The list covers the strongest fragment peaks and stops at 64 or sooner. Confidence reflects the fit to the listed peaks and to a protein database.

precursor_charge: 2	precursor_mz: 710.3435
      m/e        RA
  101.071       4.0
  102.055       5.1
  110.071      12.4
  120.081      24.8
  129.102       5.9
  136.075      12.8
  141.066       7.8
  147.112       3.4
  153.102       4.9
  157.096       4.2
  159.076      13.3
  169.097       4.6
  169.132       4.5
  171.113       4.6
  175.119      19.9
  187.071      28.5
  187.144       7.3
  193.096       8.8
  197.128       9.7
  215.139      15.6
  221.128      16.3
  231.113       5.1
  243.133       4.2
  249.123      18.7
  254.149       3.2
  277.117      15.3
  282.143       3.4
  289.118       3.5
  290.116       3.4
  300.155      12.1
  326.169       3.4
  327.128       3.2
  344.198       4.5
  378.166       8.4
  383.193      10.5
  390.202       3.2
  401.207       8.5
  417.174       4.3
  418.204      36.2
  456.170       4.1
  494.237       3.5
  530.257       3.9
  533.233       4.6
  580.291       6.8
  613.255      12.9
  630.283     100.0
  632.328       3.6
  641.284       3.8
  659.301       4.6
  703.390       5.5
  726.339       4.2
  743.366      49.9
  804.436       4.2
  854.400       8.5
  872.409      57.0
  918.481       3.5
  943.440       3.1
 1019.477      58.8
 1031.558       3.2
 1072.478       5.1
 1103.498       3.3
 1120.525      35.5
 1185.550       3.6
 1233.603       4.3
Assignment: GELTFELPDNER, 99%
PTMs: none | Chemical formula: C61H94N16O23 | Theoretical neutral mass: 1418.6678 Da | Cleavages seen: 9 of 11 | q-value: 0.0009 | Protein: TMED7 (MEDL_52499, A0A8S3UD45) | Specificity: one end was not made by the enzyme | Order taken from the database: G1-E2, N10-E11
Explained peaks: immonium E 102.055, immonium F 120.081, a2 159.076, y1 175.119, b2 187.071, internal LT-CO 187.144, internal LT-H2O 197.128, internal LT 215.139, internal TF-CO 221.128, internal TF-H2O 231.113, internal EL 243.133, internal TF 249.123, internal FE 277.117, b3-H2O 282.143, b3 300.155, internal LPD 326.169, internal PDN 327.128, internal TFE 378.166, b4-H2O 383.193, internal FEL 390.202, y3 418.204, internal PDNE 456.170, b5-H2O 530.257, y4 533.233, y5-NH3 613.255, y5 630.283, b6-H2O 659.301, y6-NH3 726.339, y6 743.366, y7-H2O 854.400, y7 872.409, y8 1019.477, y9-NH3 1103.498, y9 1120.525, y10 1233.603

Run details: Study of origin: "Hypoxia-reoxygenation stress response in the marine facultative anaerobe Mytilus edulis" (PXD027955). The sample derives from Mytilus edulis. Sample details: material: digestive gland mitochondria; extract: phosphoprotein enrichment; treatment: hypoxia-reoxygenation (10 min anoxia, 15 min reoxygenation). The protease here was trypsin. Mass spectrometer: Q Exactive.